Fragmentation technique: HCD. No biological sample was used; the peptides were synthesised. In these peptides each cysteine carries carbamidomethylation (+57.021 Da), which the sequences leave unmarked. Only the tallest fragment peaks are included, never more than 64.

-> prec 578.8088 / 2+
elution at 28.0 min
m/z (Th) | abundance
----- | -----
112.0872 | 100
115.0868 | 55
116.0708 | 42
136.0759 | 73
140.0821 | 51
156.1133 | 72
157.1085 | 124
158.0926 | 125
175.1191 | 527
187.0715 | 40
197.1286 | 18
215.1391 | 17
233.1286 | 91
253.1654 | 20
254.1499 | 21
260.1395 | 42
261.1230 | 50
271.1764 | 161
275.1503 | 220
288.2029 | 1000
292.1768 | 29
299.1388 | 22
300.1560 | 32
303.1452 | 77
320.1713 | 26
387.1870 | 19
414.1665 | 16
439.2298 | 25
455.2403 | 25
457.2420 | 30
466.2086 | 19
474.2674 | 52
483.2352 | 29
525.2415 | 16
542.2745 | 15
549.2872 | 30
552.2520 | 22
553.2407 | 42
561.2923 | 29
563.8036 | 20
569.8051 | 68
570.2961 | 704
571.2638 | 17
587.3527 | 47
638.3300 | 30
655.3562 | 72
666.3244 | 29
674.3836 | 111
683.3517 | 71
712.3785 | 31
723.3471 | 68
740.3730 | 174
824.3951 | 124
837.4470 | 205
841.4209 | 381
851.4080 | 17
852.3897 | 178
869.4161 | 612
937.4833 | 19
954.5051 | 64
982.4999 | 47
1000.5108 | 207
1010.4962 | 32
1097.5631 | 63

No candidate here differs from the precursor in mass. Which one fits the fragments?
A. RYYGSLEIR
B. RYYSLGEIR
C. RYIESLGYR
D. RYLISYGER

B, namely RYYSLGEIR. Matched b and y fragment ions: 10 for A, 13 for B, 5 for C and 5 for D.

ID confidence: confident
Peaks accounted for: 175.1191 = y1, 288.2029 = y2, 474.2674 = y4, 587.3527 = y5, 674.3836 = y6, 837.4470 = y7, 1000.5108 = y8, 320.1713 = b2, 483.2352 = b3, 683.3517 = b5, 740.3730 = b6, 869.4161 = b7, 982.4999 = b8, 157.1085 = y1-18, 158.0926 = y1-17, 271.1764 = y2-17, 457.2420 = y4-17, 303.1452 = b2-17, 466.2086 = b3-17, 552.2520 = b4-18, 553.2407 = b4-17, 666.3244 = b5-17, 723.3471 = b6-17, 851.4080 = b7-18, 852.3897 = b7-17, 292.1768 = a2, 455.2403 = a3, 655.3562 = a5, 712.3785 = a6, 841.4209 = a7, 954.5051 = a8, 569.8051 = prec-18^2, 570.2961 = prec-17^2, 187.0715 = int GE, 300.1560 = int LGE, 387.1870 = int SLGE, 414.1665 = int YYS, 112.0872 = immonium R-17, 136.0759 = immonium Y